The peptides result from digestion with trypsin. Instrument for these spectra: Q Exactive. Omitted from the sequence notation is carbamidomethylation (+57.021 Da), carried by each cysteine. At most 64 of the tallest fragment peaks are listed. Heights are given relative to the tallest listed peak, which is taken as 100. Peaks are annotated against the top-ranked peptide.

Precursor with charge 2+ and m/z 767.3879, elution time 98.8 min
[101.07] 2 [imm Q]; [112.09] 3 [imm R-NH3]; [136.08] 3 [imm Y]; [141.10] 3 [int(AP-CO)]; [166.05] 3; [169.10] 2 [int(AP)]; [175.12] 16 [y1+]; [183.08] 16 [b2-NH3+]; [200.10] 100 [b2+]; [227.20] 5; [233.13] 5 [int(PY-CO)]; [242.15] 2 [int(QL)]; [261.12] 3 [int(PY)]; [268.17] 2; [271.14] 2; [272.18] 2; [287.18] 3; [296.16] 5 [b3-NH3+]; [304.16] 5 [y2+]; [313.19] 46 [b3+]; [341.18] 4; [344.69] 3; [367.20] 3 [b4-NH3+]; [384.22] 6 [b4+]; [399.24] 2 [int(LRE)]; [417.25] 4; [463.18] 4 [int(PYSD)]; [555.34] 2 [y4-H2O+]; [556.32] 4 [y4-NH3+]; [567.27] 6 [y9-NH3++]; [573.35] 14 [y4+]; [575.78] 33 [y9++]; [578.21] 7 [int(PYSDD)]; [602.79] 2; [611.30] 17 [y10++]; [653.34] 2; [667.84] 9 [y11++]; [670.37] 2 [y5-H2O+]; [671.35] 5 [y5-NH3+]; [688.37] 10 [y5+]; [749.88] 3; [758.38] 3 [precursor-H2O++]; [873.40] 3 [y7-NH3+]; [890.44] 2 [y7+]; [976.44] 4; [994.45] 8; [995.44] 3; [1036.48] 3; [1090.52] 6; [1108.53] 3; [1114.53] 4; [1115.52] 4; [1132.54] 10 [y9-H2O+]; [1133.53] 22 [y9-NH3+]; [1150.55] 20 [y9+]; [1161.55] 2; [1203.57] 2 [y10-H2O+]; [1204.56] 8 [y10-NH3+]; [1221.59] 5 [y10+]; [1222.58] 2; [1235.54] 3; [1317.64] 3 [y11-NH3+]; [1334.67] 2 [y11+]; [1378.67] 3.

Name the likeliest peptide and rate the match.
* AQLAPYSDDLRER (99%)